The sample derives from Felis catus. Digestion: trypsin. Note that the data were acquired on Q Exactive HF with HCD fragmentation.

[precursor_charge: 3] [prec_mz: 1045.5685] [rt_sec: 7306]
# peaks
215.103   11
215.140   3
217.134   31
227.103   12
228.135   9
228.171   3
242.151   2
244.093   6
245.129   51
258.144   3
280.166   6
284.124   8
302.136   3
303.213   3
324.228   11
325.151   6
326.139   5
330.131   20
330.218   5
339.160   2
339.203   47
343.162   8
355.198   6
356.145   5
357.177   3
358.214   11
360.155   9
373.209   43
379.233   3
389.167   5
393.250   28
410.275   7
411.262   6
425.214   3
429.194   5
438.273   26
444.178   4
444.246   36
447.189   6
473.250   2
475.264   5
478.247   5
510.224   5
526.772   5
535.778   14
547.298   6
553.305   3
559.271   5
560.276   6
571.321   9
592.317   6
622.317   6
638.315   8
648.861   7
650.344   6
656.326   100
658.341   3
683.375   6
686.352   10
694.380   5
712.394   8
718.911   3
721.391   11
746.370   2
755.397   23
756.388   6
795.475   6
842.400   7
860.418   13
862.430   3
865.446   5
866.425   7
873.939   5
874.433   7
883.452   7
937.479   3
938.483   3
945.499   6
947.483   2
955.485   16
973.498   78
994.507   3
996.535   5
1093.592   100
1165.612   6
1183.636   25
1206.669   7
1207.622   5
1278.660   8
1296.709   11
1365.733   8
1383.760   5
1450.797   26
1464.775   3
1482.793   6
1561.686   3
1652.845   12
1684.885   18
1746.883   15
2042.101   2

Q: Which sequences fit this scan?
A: KGGQTVDSSLPLLSVSDPFIPLQVPDAPEK [firm, 99%]

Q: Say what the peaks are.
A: internal-VD at 215.103 | internal-PF-CO at 217.134 | internal-PE at 227.103 | internal-QV at 228.135 | internal-LQ at 242.151 | internal-PF at 245.129 | y2-H2O at 258.144 | internal-PDA at 284.124 | internal-VDS at 302.136 | internal-LPL at 324.228 | internal-PLQ at 339.203 | y3-H2O at 355.198 | internal-PFI at 358.214 | internal-DPF at 360.155 | y3 at 373.209 | internal-VDSS at 389.167 | internal-SLPL at 411.262 | internal-PLQV at 438.273 | y4 at 444.246 | internal-SDPF at 447.189 | b10-H2O^2 at 478.247 | internal-PDAPE at 510.224 | b11-H2O^2 at 526.772 | b11^2 at 535.778 | y10^2 at 547.298 | b6-H2O at 553.305 | y5 at 559.271 | b6 at 571.321 | b12^2 at 592.317 | y6-H2O at 638.315 | b13^2 at 648.861 | y6 at 656.326 | b14-H2O^2 at 683.375 | b7 at 686.352 | y7 at 755.397 | b9-H2O at 842.400 | b9 at 860.418 | y8-H2O at 865.446 | y8-NH3 at 866.425 | y8 at 883.452 | a10 at 945.499 | b10-H2O at 955.485 | b10 at 973.498 | y9 at 996.535 | y10 at 1093.592 | b12-H2O at 1165.612 | b12 at 1183.636 | y11 at 1206.669 | b13 at 1296.709 | b14-H2O at 1365.733 | b14 at 1383.760 | y13 at 1450.797 | b15 at 1482.793 | y15 at 1652.845 | b17 at 1684.885 | b20 at 2042.101